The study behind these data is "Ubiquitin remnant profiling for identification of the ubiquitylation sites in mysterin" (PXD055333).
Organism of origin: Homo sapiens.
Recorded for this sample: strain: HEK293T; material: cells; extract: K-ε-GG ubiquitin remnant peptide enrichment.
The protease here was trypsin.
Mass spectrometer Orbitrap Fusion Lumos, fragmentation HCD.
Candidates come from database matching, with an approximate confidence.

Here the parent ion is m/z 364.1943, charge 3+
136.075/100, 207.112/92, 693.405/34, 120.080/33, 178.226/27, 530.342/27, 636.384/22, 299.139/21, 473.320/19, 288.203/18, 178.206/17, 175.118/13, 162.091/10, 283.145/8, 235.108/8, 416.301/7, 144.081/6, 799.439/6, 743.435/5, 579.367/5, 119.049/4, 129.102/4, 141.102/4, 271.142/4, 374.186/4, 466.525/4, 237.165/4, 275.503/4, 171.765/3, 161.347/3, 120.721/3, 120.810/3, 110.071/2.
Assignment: SFYYK[+114.0429]LR [confident, 98%]
PTMs: a diglycine remnant of ubiquitin on K5
Formula: C52H75N13O13
Calculated mass: 1089.5607 Da
Share of listed intensity explained: 62%
Backbone bonds with an ion: 5 of 6
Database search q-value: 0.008
Source protein: Fatty acid synthase (FASN, P49327)
Position in protein: 2422-2428
Species: Homo sapiens
Neutral mass: 1089.561 Da
Residues the ladder does not order: S1-F2
Peak assignments:
mz,ion
120.080,imm. F
136.075,imm. Y
175.118,y1
207.112,a2
235.108,b2
288.203,y2
530.342,y3
693.405,y4